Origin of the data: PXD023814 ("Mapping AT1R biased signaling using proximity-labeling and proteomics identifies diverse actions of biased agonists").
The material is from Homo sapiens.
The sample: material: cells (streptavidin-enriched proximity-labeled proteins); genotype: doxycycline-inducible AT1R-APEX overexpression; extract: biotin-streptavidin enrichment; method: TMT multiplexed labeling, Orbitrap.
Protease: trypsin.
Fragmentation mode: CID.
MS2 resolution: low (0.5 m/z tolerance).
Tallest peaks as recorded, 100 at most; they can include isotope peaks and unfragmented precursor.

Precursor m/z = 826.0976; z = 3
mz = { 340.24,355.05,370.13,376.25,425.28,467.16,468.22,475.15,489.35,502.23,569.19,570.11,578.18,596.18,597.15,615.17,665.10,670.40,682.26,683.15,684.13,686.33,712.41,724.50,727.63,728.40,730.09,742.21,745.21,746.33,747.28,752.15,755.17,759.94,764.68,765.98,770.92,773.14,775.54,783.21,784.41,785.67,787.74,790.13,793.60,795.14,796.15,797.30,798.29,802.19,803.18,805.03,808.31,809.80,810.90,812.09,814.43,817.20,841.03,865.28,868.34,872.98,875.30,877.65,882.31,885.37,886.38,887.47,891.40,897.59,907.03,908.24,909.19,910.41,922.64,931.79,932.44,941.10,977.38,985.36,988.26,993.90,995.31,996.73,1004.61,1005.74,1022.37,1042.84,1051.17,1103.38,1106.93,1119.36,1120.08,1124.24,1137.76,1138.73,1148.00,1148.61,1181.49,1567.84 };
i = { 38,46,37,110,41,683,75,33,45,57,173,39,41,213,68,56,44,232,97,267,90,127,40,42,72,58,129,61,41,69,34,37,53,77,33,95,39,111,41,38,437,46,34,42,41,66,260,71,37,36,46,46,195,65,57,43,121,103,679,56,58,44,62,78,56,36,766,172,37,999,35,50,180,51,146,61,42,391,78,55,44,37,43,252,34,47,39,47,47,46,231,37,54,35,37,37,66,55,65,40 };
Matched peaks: b14++ = 897.59 | b6 = 886.38 | y4 = 467.16 | b13++ = 841.03 | b12++ = 784.41 | b15++ = 941.10 | y6 = 683.15 | y7 = 796.15 | b16-H2O++ = 996.73 | b10++ = 670.40 | y5 = 596.18 | y8 = 909.19 | b3-H2O = 569.19 | b6 isotope = 887.47 | b4 = 686.33 | b5 = 773.14 | y6 isotope = 684.13 | y4 isotope = 468.22 | y7 isotope = 797.30 | y5 isotope = 597.15 | b6-H2O = 868.34 | y6-H2O = 665.10 | b12 = 1567.84 | y9 = 1022.37 | b3-H2O isotope = 570.11 | y3 = 370.13
Top hit: (tmt)-VEEVSLPEQVDIIISEPMGY
Chance of being right: 0.99
Mods: a TMT 6/10/11-plex tag on the N-terminus
Calculated monoisotopic mass: 2475.2657 Da
Share of listed intensity explained: 60%
Bond coverage: 11 of 19
From protein: Histone-arginine methyltransferase CARM1 (CARM1, Q86X55)
Protein positions: 242-261
Species: Homo sapiens
Precursor neutral mass: 2475.271 Da
Order not shown by the fragments: V1-V4, P7-V10, M18-Y20